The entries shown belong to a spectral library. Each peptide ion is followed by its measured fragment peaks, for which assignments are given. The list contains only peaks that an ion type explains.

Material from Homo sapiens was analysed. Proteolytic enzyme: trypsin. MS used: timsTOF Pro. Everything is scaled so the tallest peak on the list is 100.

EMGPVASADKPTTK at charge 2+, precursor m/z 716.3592
325.189 7 = int GPVA
397.159 9 = b4-H2O
446.260 47 = y4
459.754 13 = y9²⁺
486.235 4 = a5
496.217 5 = b5-H2O
514.237 7 = b5
542.262 4 = b11²⁺
557.274 4 = a6
557.809 37 = y11²⁺
567.260 11 = b6-H2O
574.357 27 = y5
577.315 9 = y12-H2O²⁺
585.268 11 = b6
586.321 100 = y12²⁺
651.847 11 = y13²⁺
654.288 4 = b7-H2O
672.297 5 = b7
689.385 16 = y6
707.359 44 = parent-H2O²⁺
707.857 53 = parent-NH3²⁺
760.423 16 = y7
829.450 12 = y8-H2O
847.450 67 = y8
858.362 7 = b9
918.485 58 = y9
1017.549 12 = y10
1114.591 5 = y11
1171.644 6 = y12
Est. probability: 0.99

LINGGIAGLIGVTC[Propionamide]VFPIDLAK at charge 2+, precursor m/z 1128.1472
341.218 20 = b3
355.237 8 = int IAGL
438.234 26 = b5-NH3
446.264 20 = y4
455.264 20 = b5
551.324 13 = b6-NH3
568.343 28 = b6
622.351 14 = b7-NH3
639.389 32 = b7
656.397 100 = y6
668.410 10 = a8
679.371 28 = b8-NH3
696.409 14 = b8
792.466 12 = b9-NH3
803.462 48 = y7
809.484 73 = b9
902.548 10 = y8
905.538 15 = b10-NH3
922.571 64 = b10
979.593 21 = b11
1015.053 11 = y20²⁺
1076.574 20 = y9
1078.674 19 = b12
1119.627 21 = parent-NH3²⁺
1177.637 31 = y10
1179.716 11 = b13
1333.719 74 = y12
Est. probability: 0.99

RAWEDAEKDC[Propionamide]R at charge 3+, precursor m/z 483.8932
349.167 42 = y2
352.163 6 = y5-H2O²⁺
386.233 12 = a3
396.689 7 = y6²⁺
414.221 22 = b3
454.203 5 = y7²⁺
464.197 41 = y3
478.218 5 = parent-NH3³⁺
515.278 17 = a4
543.268 19 = b4
575.258 9 = y4-NH3
592.288 46 = y4
641.274 13 = b5-NH3
658.297 100 = b5
701.336 6 = a6
703.326 15 = y5-H2O
711.332 5 = b6-H2O
721.332 20 = y5
729.328 25 = b6
792.370 13 = y6
830.384 19 = a7
858.374 10 = b7
907.389 5 = y7
Est. probability: 0.99